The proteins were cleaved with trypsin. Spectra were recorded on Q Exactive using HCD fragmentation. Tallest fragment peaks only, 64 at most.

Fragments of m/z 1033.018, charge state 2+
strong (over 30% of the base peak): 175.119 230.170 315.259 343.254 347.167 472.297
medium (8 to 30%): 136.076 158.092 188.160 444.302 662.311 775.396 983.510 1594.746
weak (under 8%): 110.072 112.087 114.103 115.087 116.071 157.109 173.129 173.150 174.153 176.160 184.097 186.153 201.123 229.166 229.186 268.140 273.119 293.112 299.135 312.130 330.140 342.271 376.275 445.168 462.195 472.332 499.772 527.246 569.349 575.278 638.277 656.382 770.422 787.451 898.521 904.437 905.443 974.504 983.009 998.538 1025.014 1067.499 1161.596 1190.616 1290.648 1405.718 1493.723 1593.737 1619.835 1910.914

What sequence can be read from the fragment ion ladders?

Precursor (2+) at m/z 1033.018: neutral mass 2064.021 Da.

y series (read from the C-terminus; start 19.018, water plus a proton):
y1 175.119: +156.101 = R
y3 347.167: +172.048 = a mass that would fit D + G
y4 462.195: +115.028 = D
y5 575.278: +113.083 = L/I
y6 662.311: +87.033 = S
y7 775.396: +113.085 = L/I
y8 904.437: +129.041 = E
y9 1067.499: +163.062 = Y
y 1593.737: +526.238 = an unread stretch
The last y ion falls 471.29 short of MH+, which corresponds to a mass that would fit E + L/I, after taking off the terminal +229.16

The b series goes from the N-terminus, and its starting value is a proton (1.007):
b1 343.254: +342.247 = L/I with the terminal +229.16
b2 472.297: +129.043 = E
b3 569.349: +97.052 = P
b4 656.382: +87.033 = S
b5 770.422: +114.040 = N
b 998.538: +228.116 = a mass that would fit D + L/I, or E + V
b 1161.596: +163.058 = Y
b 1290.648: +129.052 = E

Result: (tmt)-LEPSN[228.116]YELSLD[172.048]R, incomplete where a mass is shown. Mass does not tell L from I, so L stands for either.

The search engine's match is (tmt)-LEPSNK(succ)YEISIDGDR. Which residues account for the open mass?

228.116: K(succ), 228.111 by calculation
172.048: GD, 172.048 by calculation
Peptide mass: 2064.021 Da (calculated).

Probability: 0.90
Marked peaks: 112.087: imm(R-NH3), 136.076: imm(Y), 157.109: y1-H2O, 158.092: y1-NH3, 173.129: internal-IS-CO, 175.119: y1, 201.123: internal-IS, 230.170: cleaved tag, 273.119: y2-NH3, 293.112: internal-YE, 299.135: internal-PSN, 315.259: a1, 330.140: y3-NH3, 343.254: b1, 347.167: y3, 444.302: a2, 445.168: y4-NH3, 462.195: y4, 472.297: b2, 527.246: internal-PSNK(succ), 569.349: b3, 575.278: y5, 656.382: b4, 662.311: y6, 770.422: b5, 775.396: y7, 904.437: y8, 905.443: y8 iso1, 998.538: b6, 1067.499: y9, 1161.596: b7, 1290.648: b8, 1593.737: y13, 1594.746: y13 iso1